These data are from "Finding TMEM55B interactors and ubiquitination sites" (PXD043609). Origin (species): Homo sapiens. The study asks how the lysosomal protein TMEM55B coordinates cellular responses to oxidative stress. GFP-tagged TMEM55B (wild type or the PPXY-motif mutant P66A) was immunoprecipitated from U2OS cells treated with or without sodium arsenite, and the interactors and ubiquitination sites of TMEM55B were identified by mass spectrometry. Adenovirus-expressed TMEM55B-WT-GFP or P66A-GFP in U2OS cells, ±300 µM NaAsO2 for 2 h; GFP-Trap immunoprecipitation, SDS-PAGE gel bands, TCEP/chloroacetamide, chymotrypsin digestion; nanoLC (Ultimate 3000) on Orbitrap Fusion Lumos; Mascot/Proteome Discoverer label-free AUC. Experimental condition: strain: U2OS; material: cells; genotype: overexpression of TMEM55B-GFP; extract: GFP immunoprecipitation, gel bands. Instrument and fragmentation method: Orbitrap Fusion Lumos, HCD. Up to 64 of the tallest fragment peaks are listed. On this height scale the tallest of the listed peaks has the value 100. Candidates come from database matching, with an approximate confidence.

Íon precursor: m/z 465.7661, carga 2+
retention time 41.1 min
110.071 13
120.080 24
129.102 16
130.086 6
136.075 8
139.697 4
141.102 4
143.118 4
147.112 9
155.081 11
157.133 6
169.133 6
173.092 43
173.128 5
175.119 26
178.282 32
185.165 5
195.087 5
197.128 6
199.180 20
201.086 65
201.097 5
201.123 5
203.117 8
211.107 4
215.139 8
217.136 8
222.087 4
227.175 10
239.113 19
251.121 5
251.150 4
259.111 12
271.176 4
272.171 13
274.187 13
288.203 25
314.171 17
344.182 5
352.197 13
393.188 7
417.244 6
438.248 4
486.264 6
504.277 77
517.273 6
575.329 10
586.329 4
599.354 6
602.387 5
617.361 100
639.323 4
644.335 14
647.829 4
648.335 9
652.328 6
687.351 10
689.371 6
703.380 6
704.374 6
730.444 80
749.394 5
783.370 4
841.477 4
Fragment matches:
175.12	y1
288.20	y2
417.24	y3
504.28	y4
617.36	y5
730.44	y6
201.09	b2
314.17	b3
271.18	y2-NH3
486.26	y4-H2O
599.35	y5-H2O
841.48	y7-H2O
173.09	a2
173.13	IS-CO internal
199.18	II-CO internal
201.12	IS internal
227.18	II internal
Proposed peptide: AEIISEIR - high, 99%
Modified residues: none; Formula: C40H71N11O14; Calculated monoisotopic mass: 929.5182 Da; Source protein: 2'-5'-oligoadenylate synthase 3 (OAS3, Q9Y6K5); Residues: 837-844